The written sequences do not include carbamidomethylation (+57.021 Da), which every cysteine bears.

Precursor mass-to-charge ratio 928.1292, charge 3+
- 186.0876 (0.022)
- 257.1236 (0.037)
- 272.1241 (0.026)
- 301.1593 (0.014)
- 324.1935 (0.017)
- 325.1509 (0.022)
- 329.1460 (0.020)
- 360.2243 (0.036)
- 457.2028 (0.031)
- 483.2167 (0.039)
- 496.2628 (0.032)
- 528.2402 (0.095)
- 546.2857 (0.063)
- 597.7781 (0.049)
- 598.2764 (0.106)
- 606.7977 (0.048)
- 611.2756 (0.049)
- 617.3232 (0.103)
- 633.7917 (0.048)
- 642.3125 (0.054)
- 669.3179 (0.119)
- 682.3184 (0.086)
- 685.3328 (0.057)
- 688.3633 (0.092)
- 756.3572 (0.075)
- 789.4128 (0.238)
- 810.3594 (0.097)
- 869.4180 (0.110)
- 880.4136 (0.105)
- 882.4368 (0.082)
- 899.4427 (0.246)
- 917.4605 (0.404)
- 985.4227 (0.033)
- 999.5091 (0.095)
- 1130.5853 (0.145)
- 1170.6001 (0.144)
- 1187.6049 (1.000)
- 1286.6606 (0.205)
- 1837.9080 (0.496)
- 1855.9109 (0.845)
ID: GQAEAAAAQAQNTAAAAVGNVQTAAADAAAK (confidence 90%)
Modified residues: none | Theoretical neutral mass: 2781.3642 Da | Precursor mass error: +0.6 ppm | Share of listed intensity explained: 53% | Species: Chlamydomonas reinhardtii | Order not fixed by the main ion series: G1-Q2, E4-A5, A7-A10, Q11-A17, N20-V21, A26-D27, A28-K31
Annotation:
mz,ion
360.2243,y4
546.2857,y6 +AD
617.3232,y7 +A
688.3633,y8 +A
789.4128,y9 +T
917.4605,y10 +Q
1130.5853,y12 +NV
1187.6049,y13 +G
1286.6606,y14 +V
186.0876,b2 +GQ
257.1236,b3 +A
457.2028,b5 +EA
528.2402,b6 +A
869.4180,b10
899.4427,y10-H2O
999.5091,y11-NH3
272.1241,int. AEA
329.1460,int. QAE

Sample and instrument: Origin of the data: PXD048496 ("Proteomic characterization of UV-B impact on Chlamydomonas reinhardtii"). Species of origin: Chlamydomonas reinhardtii. Conditions of this sample: material: cells, membrane-enriched pellet; treatment: control (UV-B blocked); time: 16 h; medium: High Salt Medium. Enzymatic digestion was performed using trypsin. These spectra were measured on Q Exactive HF.